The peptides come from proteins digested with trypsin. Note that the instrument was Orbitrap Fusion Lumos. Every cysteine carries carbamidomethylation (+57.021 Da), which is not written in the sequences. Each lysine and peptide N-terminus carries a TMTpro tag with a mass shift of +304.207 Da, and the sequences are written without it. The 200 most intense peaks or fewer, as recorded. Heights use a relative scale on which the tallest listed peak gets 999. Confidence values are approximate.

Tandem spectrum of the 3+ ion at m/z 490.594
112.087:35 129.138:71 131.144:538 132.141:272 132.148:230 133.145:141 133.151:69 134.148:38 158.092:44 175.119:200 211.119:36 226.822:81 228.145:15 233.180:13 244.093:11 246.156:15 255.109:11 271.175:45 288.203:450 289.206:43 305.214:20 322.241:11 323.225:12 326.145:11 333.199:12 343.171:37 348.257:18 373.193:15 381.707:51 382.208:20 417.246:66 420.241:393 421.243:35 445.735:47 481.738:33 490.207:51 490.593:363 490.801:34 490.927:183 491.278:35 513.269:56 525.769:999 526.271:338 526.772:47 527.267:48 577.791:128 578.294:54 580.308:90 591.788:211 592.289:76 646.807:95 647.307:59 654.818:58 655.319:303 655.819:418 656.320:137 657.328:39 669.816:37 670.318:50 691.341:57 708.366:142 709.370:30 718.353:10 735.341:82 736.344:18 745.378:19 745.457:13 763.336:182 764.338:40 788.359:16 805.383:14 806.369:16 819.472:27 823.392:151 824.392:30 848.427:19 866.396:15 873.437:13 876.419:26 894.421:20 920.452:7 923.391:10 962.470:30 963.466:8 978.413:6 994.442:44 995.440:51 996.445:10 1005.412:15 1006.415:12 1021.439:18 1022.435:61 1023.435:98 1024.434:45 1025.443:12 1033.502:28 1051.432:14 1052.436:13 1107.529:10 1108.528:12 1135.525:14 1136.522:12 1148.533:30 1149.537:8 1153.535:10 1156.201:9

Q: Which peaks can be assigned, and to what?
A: 112.087 -> imm R-NH3, 129.138 -> tag reporter, 131.144 -> tag reporter, 132.141 -> tag reporter, 132.148 -> tag reporter, 133.145 -> tag reporter, 133.151 -> tag reporter, 134.148 -> tag reporter, 158.092 -> y1-NH3, 175.119 -> y1, 228.145 -> internal AR, 244.093 -> internal DQ, 271.175 -> y2-NH3, 288.203 -> y2, 289.206 -> y2 iso1, 305.214 -> tag ion, 343.171 -> internal ARD, 373.193 -> b4-NH3(2+), 381.707 -> b4(2+), 382.208 -> b4(2+) iso1, 417.246 -> y3, 420.241 -> b1, 421.243 -> b1 iso1, 445.735 -> b5(2+), 481.738 -> y7-NH3(2+), 490.593 -> prec(3+), 490.927 -> prec(3+) iso1, 525.769 -> y8(2+), 526.271 -> y8(2+) iso1, 526.772 -> y8(2+) iso2, 527.267 -> b6(2+), 580.308 -> y4, 591.788 -> b7(2+), 592.289 -> b7(2+) iso1, 691.341 -> y5-NH3, 708.366 -> y5, 709.370 -> y5 iso1, 745.378 -> b4-NH3, 805.383 -> y6-H2O, 806.369 -> y6-NH3, 823.392 -> y6, 824.392 -> y6 iso1, 873.437 -> b5-NH3, 962.470 -> y7-NH3, 963.466 -> y7-NH3 iso1, 1033.502 -> y8-NH3

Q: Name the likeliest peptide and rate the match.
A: DARDQYEIR
Conf.: firm

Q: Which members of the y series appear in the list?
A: y1, y2, y3, y4, y5, y6 and y8.